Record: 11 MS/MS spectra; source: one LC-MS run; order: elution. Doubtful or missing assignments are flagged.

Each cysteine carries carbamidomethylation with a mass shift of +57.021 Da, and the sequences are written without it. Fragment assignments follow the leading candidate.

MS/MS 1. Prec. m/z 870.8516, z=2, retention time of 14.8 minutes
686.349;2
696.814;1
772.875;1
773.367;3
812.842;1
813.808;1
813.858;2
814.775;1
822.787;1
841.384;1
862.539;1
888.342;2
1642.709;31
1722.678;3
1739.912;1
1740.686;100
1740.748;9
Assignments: {"y8": 888.342, "b6": 686.349, "parent": 1740.686}
Interpretation: LDSDRVS(ph)SASS(ph)TAER (confidence 5%) / LDSDRVS(ph)SAS(ph)STAER (confidence 5%) / LDSDRVSS(ph)ASS(ph)TAER (confidence 5%) / LDSDRVS(ph)S(ph)ASSTAER (confidence 5%) / something else (confidence 80%)
Too few site-determining ions to place the modification firmly.

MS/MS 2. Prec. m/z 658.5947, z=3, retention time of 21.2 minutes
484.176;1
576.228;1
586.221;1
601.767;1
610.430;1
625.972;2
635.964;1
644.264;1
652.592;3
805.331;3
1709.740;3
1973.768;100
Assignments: {"y6": 805.331, "b10-18^2+": 576.228, "parent-18^3+": 652.592, "parent": 1973.768}
Interpretation: SLY(ph)HDISGDTSGDY(ph)RK (confidence 20%) / SLYHDIS(ph)GDTSGDY(ph)RK (confidence 5%) / S(ph)LYHDISGDTSGDY(ph)RK (confidence 5%) / SLY(ph)HDISGDTS(ph)GDYRK (confidence 5%) / something else (confidence 65%)
Too few site-determining ions to place the modification firmly.

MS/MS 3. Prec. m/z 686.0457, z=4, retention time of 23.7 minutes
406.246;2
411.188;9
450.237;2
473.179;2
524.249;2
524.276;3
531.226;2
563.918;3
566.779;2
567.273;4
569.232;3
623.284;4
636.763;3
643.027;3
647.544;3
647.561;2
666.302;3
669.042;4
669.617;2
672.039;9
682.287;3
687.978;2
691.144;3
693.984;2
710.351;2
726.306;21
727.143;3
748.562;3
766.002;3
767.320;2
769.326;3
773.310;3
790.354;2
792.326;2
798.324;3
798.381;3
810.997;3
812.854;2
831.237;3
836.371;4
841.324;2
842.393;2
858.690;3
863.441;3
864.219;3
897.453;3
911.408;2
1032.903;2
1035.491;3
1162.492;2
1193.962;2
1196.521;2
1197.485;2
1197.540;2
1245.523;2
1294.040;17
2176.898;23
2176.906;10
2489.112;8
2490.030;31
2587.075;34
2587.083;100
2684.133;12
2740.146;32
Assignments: {"y6": 726.306, "y7": 841.324, "y18": 2176.898, "y20^3+": 798.324, "y21": 2490.030, "y21^2+": 1245.523, "y22": 2587.083, "y22^2+": 1294.040, "y23": 2684.133, "b5": 450.237, "int PPTD": 411.188}
Interpretation: GPPPTDPYGRPPPY(ph)DRGDY(ph)GPPGR (confidence 55%) / GPPPTDPY(ph)GRPPPYDRGDY(ph)GPPGR (confidence 35%)
Too few site-determining ions to place the modification firmly.
Protein: Cleavage and polyadenylation specificity factor subunit 6 (CPSF6, Q16630)

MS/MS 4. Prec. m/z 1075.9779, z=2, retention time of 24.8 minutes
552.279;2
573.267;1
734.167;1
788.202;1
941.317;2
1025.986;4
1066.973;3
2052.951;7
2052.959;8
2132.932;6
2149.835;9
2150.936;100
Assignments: {"b5": 552.279, "y5-98": 573.267, "parent-18^2+": 1066.973, "parent": 2150.936}
Interpretation: IHVSDQELQSANASVDDS(ph)R (confidence 40%) / IHVSDQELQSANAS(ph)VDDSR (confidence 10%) / IHVSDQELQS(ph)ANASVDDSR (confidence 10%) / something else (confidence 40%)
Too few site-determining ions to place the modification firmly.

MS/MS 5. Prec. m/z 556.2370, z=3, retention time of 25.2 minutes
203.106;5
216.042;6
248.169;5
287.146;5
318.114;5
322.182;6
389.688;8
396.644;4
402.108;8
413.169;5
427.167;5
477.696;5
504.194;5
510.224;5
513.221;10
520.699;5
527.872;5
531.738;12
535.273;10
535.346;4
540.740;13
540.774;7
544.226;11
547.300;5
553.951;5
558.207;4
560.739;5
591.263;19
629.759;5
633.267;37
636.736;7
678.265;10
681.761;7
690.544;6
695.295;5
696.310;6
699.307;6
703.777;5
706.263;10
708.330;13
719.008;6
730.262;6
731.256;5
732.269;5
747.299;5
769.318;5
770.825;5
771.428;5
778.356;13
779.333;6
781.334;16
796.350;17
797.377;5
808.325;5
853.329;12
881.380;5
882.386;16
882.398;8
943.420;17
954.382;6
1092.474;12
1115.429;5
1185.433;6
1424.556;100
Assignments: {"y5": 535.273, "y6": 695.295, "y7": 796.350, "y8": 943.420, "y9^2+": 540.740, "y10^2+": 591.263, "y11": 1424.556, "y12^2+": 769.318, "y6-17": 678.265, "y7-17": 779.333, "y9-18^2+": 531.738, "y11-18^2+": 703.777, "b5-18": 706.263, "b6-18": 853.329, "b6-18^2+": 427.167, "b7-18": 954.382, "b7-18^2+": 477.696, "b9-18": 1185.433, "immonium Y(ph)": 216.042}
Interpretation: EIY(ph)THFTCATDTK (confidence 99%)
Molecular formula: C69H104N17O27PS; Order not shown by the fragments: A9-K13

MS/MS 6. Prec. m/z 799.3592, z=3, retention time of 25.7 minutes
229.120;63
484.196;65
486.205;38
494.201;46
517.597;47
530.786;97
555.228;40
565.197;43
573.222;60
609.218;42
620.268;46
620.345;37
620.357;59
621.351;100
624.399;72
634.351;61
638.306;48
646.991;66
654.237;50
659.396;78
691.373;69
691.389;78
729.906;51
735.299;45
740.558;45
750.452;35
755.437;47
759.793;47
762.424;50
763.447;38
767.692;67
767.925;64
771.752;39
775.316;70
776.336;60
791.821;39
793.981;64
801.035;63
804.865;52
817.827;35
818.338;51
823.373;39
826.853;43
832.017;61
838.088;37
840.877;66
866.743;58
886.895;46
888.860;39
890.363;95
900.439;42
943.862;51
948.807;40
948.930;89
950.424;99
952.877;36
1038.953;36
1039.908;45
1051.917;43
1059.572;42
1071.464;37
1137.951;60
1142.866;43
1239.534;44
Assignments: {"y6": 620.357, "y7": 691.389, "y8": 762.424, "y11": 1059.572, "y18^2+": 948.930, "b2": 229.120, "b15^2+": 817.827, "b17^2+": 888.860, "b12-98": 1239.534, "b12-98^2+": 620.268}
Interpretation: DLEAAGAERS(ph)PCPEAAAPPPGPR (confidence 90%)
Molecular formula: C97H155N30O37PS; Protein: G protein-regulated inducer of neurite outgrowth 1 (GPRIN1, Q7Z2K8); Order not shown by the fragments: D1-L2, E3-A5, G6-C12, P13-A15, P18-R23

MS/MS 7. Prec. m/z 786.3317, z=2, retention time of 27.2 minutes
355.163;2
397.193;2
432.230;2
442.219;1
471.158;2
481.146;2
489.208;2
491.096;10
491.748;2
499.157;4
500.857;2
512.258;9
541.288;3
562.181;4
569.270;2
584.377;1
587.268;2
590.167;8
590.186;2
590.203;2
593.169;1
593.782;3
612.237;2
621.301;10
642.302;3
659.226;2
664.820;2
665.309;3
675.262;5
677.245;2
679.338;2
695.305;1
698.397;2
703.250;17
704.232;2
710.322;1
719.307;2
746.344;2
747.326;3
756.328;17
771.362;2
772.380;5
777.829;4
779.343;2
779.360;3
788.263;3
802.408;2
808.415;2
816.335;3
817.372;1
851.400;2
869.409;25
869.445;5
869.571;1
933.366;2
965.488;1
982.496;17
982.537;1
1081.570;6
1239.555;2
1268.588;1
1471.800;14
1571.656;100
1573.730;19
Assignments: {"y4": 512.258, "y6": 756.328, "y7": 869.409, "y8": 982.496, "y8^2+": 491.748, "y9": 1081.570, "y9^2+": 541.288, "y10^2+": 621.301, "y11^2+": 664.820, "b3": 491.096, "b4": 590.167, "b5": 703.250, "b6": 816.335, "y7-18": 851.400, "y8-17": 965.488, "a5": 675.262, "parent-17^2+": 777.829, "parent": 1571.656}
Interpretation: Y(ph)SCVILDEAHER (confidence 99%)
Molecular formula: C63H99N18O25PS; Protein: ATP-dependent RNA helicase DHX33 (DHX33, Q9H6R0); Order not shown by the fragments: D7-E8, A9-R12

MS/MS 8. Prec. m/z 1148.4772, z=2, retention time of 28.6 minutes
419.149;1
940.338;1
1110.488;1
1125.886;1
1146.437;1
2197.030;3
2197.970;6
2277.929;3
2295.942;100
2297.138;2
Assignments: {"parent": 2295.942}
Interpretation: SFDDEESVDGNRPSS(ph)AASAFK (confidence 15%) / SFDDEESVDGNRPSSAAS(ph)AFK (confidence 15%) / SFDDEESVDGNRPS(ph)SAASAFK (confidence 15%) / S(ph)FDDEESVDGNRPSSAASAFK (confidence 10%) / something else (confidence 45%)
Too few site-determining ions to place the modification firmly.

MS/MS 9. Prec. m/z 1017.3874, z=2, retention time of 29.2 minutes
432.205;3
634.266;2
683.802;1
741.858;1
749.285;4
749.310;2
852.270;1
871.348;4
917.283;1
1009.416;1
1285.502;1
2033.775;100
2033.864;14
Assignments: {"y3": 432.205, "y6": 871.348, "y10": 1285.502, "b5": 634.266, "b6": 749.285, "parent": 2033.775}
Interpretation: AHFDYDPSDDPY(ph)VPCR (confidence 90%)
Molecular formula: C86H117N22O32PS; Protein: Protein PALS1 (PALS1, Q8N3R9); Order not shown by the fragments: A1-Y5, P7-D10, P11-V13, P14-R16

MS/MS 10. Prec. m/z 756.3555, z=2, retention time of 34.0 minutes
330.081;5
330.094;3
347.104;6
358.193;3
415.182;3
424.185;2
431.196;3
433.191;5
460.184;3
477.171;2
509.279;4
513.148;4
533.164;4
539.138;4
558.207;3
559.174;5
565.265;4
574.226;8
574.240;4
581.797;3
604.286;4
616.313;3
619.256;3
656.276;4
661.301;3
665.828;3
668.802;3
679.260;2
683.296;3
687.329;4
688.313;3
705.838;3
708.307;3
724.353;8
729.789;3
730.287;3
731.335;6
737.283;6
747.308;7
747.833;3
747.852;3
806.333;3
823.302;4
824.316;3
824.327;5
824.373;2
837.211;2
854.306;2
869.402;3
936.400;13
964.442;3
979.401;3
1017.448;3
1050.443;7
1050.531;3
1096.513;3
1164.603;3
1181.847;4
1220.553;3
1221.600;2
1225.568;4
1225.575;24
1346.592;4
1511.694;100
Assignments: {"y5": 731.335, "y9": 1225.568, "y11^2+": 705.838, "b11^2+": 683.296, "y3-17": 358.193, "y7-17": 964.442, "y9-18^2+": 604.286, "y10-17^2+": 668.802, "parent-64^2+": 724.353, "parent-17^2+": 747.833, "parent": 1511.694}
Interpretation: TGQPM(ox)IHIY(ph)LDK (confidence 90%)
Molecular formula: C64H103N16O22PS; Protein: RNA-binding protein EWS (EWSR1, Q01844); Order not shown by the fragments: G2-Q3, P4-H7, I8-D11

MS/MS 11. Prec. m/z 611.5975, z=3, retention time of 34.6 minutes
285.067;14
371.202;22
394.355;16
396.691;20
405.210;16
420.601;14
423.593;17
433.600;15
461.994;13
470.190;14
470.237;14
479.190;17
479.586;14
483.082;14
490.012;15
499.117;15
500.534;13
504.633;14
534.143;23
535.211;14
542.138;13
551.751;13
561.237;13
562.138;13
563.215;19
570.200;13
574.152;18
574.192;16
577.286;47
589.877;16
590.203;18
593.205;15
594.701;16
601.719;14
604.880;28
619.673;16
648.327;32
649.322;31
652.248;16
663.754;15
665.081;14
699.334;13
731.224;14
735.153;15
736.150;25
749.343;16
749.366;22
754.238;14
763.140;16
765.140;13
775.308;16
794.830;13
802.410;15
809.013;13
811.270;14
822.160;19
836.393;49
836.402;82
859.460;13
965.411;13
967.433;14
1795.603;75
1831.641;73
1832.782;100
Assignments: {"y3": 371.202, "y7": 859.460, "y8^2+": 551.751, "b9^2+": 601.719, "b12^2+": 775.308, "b4-18": 470.190, "b9-17^2+": 593.205}
Interpretation: KDDEENY(ph)LDLFSHK (confidence 90%)
Molecular formula: C77H114N19O31P; Protein: KH domain-containing, RNA-binding, signal transduction-associated protein 1 (KHDRBS1, Q07666); Order not shown by the fragments: K1-N6, L8-D9, L10-F11, H13-K14

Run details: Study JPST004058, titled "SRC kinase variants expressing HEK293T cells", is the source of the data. The sample was obtained from Homo sapiens. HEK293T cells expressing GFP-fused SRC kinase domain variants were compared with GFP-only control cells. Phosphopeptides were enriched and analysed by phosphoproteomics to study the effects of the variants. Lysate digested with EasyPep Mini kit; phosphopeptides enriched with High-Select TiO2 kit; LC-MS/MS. Recorded for this sample: strain: HEK293T; material: cell lysate; extract: TiO2 phosphopeptide enrichment. The digestion used trypsin.